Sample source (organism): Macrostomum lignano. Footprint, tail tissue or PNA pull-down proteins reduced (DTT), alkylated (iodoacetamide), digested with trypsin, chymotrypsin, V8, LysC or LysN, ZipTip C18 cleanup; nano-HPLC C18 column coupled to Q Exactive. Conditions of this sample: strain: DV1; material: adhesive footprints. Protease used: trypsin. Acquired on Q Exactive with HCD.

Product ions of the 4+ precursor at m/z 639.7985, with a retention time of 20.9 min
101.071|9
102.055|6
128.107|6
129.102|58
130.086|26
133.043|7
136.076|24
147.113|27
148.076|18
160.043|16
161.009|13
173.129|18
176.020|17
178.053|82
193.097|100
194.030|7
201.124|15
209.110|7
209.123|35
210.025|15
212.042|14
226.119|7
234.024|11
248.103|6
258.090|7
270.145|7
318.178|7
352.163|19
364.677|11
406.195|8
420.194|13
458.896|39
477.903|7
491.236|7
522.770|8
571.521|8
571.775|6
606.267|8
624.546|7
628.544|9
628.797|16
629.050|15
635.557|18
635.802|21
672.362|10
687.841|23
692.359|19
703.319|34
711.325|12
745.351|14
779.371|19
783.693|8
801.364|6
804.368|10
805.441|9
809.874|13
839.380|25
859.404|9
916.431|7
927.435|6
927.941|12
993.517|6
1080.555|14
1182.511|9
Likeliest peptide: [+57.0215]-YNRYGQVEDVRC[+57.0215]QKPC[+57.0215]QGNK
ID confidence: 80%
Alternative assignments: another sequence or form (prob. 20%)
Neutral mass: 2555.165 Da
Peaks accounted for:
* 193.097 = a1
* 129.102 = y1-H2O
* 458.896 = y11(3+)
* 703.319 = y6
* 147.113 = y1
* 130.086 = y1-NH3
* 839.380 = b6
* 136.076 = imm Y
* 687.841 = y11(2+)
* 779.371 = y19(3+)
* 352.163 = y6(2+)
* 745.351 = y12(2+)
* 420.194 = b6(2+)
* 809.874 = y13(2+)
* 711.325 = b5
* 927.941 = b14(2+) isotope
* 101.071 = imm Q
* 1182.511 = b9
* 859.404 = y14(2+)
* 606.267 = y5
* 491.236 = b3
* 318.178 = y3
* 133.043 = imm C(cam)
* 258.090 = int(PC[+57.0215])
* 801.364 = y13-NH3(2+)
* 102.055 = imm E
* 927.435 = b14(2+)